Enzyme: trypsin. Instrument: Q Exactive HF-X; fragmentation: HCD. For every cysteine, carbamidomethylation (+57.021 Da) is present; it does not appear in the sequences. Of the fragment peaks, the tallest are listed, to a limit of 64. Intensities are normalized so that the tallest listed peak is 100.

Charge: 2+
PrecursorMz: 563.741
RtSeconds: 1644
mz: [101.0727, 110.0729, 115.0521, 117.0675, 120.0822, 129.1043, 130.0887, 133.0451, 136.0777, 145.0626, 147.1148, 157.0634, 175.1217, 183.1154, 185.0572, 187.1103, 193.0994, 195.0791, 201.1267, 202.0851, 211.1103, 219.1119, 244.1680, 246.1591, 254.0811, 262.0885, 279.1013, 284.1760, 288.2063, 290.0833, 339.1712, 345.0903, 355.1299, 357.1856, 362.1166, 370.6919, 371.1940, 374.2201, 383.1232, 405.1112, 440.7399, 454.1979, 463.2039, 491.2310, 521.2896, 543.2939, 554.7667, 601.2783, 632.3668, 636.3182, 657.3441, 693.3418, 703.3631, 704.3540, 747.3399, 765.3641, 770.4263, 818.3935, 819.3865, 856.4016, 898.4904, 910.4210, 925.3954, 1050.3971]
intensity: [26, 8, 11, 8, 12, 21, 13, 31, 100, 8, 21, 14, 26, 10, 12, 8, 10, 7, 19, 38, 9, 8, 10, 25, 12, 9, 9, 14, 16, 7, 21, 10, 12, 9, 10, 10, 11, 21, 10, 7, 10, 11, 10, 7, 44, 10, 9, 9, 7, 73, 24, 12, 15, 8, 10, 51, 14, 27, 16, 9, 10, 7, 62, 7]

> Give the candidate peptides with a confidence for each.
* SNCEDFQAR 0.99

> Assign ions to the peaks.
Q immonium 101.0727
F immonium 120.0822
C(cam) immonium 133.0451
y1+ 175.1217
b2-NH3+ 185.0572
b2+ 202.0851
y2+ 246.1591
b3-NH3+ 345.0903
b3+ 362.1166
y3+ 374.2201
int CED 405.1112
y7-H2O++ 454.1979
y7++ 463.2039
y4+ 521.2896
y5+ 636.3182
y6+ 765.3641
y7+ 925.3954

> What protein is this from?
Serine--tRNA ligase (serS, A0AAW8RA39, Carnobacterium divergens), residues 354 to 362; the same sequence is also encoded elsewhere (other genes: 1).